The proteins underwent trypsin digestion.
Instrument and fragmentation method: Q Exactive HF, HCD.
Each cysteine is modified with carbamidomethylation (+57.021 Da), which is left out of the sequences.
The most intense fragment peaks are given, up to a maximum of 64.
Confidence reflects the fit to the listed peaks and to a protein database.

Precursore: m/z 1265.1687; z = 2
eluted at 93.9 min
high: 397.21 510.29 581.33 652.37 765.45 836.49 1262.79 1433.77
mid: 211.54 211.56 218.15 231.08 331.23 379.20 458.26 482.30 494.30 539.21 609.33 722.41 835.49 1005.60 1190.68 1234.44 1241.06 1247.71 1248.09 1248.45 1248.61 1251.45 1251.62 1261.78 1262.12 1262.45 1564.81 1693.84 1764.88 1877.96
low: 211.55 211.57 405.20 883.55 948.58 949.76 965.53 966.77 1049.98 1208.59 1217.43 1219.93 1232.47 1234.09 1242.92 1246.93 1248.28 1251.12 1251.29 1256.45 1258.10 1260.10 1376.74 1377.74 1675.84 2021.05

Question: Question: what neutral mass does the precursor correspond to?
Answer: 2528.323 Da, found by subtracting 1.00728 from the m/z and multiplying the difference by 2.

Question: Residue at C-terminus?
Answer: Lysine, K.

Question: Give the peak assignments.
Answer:
218.15  y2
331.23  y3
494.30  y4
609.33  y5
722.41  y6
835.49  y7
948.58  y8
1005.60  y9
1190.68  y11
1247.71  y12
1376.74  y13
1433.77  y14
1564.81  y15
1693.84  y16
1764.88  y17
1877.96  y18
397.21  b4
510.29  b5
581.33  b6
652.37  b7
765.45  b8
836.49  b9
965.53  b10
1675.84  y16-H2O
379.20  b4-H2O
482.30  a5
1377.74  y13 iso1

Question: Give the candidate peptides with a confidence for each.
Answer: (pyro)-QLTAIAALAEMGEGGQGILLDYLAK
Chance of being right: 99%

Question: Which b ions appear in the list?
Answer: b4, b5, b6, b7, b8, b9 and b10.

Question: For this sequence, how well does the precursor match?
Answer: The mass error is +1.3 ppm, as the calculated m/z is 1265.1671.

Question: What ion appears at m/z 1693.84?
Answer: The m/z 1693.84 peak is y16, meaning the last 16 residues (EMGEGGQGILLDYLAK), charge 1+.

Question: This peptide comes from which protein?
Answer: Ycf53-like protein (sll0558, P72583), residues 20 to 44.